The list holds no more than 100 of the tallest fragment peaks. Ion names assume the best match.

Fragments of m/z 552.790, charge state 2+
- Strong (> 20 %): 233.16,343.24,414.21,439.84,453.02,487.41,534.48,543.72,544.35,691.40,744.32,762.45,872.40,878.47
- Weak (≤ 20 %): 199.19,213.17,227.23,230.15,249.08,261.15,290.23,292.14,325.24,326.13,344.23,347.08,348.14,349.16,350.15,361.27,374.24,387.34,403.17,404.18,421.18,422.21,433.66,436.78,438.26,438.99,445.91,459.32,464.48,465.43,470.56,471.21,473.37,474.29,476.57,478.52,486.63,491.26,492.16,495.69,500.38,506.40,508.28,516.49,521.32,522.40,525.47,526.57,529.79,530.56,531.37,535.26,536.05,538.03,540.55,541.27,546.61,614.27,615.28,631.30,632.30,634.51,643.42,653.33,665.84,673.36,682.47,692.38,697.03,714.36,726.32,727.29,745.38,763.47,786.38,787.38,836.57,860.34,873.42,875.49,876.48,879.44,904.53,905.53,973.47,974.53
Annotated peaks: 543.72 [precursor-H2O++], 872.40 [b(8)], 691.40 [y(6)], 762.45 [y(7)], 487.41 [b(9)++], 343.24 [b(3)], 744.32 [b(7)], 233.16 [y(2)], 414.21 [b(4)], 875.49 [y(8)], 973.47 [b(9)], 614.27 [b(6)-NH3], 361.27 [y(3)], 763.47 [y(7) isotope], 873.42 [b(8) isotope], 230.15 [b(2)], 692.38 [y(6) isotope], 631.30 [b(6)], 326.13 [b(3)-NH3], 727.29 [b(7)-NH3], 474.29 [y(4)], 726.32 [b(7)-H2O], 876.48 [y(8) isotope], 974.53 [b(9) isotope], 673.36 [y(6)-H2O], 325.24 [b(3)-H2O], 471.21 [b(5)], 632.30 [b(6) isotope], 615.28 [b(6)-NH3 isotope]
Peptide call: NDLAGC[Carbamidomethyl]IKTL 0.99
Elemental formula: C46H81N13O16S
Share of listed intensity explained: 50%
Order not fixed by the main ion series: N1-D2

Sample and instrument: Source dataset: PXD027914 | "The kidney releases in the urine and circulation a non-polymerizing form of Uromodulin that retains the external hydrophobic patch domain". Organism(s): Homo sapiens. Conditions of this sample: method: Orbitrap Fusion Lumos, chymotrypsin digest, CID. Digestion protease: chymotrypsin. Fragmented using CID. Low-resolution MS/MS; allow 0.5 m/z on fragment masses.